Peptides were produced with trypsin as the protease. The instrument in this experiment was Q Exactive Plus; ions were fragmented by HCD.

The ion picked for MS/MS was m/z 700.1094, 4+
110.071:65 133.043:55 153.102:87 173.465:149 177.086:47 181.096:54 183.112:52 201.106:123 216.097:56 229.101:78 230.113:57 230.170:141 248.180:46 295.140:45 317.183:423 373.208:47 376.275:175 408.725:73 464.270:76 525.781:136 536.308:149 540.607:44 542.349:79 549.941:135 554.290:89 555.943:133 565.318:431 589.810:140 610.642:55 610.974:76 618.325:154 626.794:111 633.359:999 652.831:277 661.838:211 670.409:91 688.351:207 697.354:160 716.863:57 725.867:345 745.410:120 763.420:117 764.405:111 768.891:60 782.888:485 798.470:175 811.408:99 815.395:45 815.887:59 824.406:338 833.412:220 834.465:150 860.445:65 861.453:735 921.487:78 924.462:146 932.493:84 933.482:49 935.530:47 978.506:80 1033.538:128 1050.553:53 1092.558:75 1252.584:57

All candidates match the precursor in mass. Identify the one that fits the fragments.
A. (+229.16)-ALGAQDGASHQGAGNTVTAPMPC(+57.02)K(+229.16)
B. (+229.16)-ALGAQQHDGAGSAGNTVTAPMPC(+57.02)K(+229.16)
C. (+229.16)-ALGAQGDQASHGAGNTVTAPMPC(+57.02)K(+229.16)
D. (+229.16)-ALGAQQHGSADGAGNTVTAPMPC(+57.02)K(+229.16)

(+229.16)-ALGAQQHDGAGSAGNTVTAPMPC(+57.02)K(+229.16), listed as B.

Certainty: confident
Labelled peaks: 110.071 imm H, 133.043 imm C(cam), 201.106 PM-CO internal, 216.097 NT internal, 229.101 PM internal, 230.170 tag ion, 317.183 y3(2+), 373.208 TVTA internal, 376.275 y1, 525.781 b8(2+), 536.308 y2, 542.349 b4, 554.290 b9(2+), 589.810 b10(2+), 618.325 b11(2+), 633.359 y3, 652.831 b12-H2O(2+), 661.838 b12(2+), 670.409 b5, 688.351 b13-H2O(2+), 697.354 b13(2+), 716.863 b14-H2O(2+), 725.867 b14(2+), 764.405 y4, 782.888 b15(2+), 798.470 b6, 824.406 b16-H2O(2+), 833.412 b16(2+), 861.453 y5, 924.462 b18-H2O(2+), 932.493 y6, 935.530 b7, 1033.538 y7, 1050.553 b8